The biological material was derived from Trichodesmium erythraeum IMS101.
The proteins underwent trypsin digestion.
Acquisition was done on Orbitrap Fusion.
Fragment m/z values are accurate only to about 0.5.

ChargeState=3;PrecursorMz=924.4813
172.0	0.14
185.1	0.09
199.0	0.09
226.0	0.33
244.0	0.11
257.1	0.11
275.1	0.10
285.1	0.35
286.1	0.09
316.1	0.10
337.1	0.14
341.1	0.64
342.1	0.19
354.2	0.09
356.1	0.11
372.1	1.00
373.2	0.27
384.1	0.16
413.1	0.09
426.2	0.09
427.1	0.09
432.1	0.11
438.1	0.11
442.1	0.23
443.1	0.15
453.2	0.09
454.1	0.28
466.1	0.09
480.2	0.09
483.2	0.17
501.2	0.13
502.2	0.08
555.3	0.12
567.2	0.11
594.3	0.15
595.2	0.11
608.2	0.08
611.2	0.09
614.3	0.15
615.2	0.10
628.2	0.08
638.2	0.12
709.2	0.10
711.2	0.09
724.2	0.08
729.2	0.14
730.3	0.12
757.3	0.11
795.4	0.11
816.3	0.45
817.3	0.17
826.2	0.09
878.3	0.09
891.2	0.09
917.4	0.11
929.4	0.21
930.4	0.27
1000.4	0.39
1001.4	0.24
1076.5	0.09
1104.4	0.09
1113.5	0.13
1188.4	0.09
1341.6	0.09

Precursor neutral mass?
Applying (m/z − 1.00728) × 3 yields 2770.422 Da.

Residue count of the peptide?
Peptide length = 25 residues.

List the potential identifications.
GNIVLNYC(cam)GITPQDLIAISDLEPQK - 99%

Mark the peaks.
b2 172.0; a3 or y2-18 257.1; y2 275.1; b3 285.1; y3 372.1; y3 M+1 373.2; b4 384.1; b5-17 480.2; y4-18 483.2; y4 501.2; b6 611.2; y5 614.3; y6 729.2; b7-17 757.3; y7 816.3; y7 M+1 817.3; y16^2+ 891.2; b8-17 917.4; y8 929.4; y9 1000.4; y9 M+1 1001.4; a10 1076.5; b10 1104.4; y10 1113.5; y12 1341.6

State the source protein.
C-methyltransferase (Tery_2265, Q112T1), residues 331 to 355.

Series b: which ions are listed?
b2, b3, b4, b6 and b10.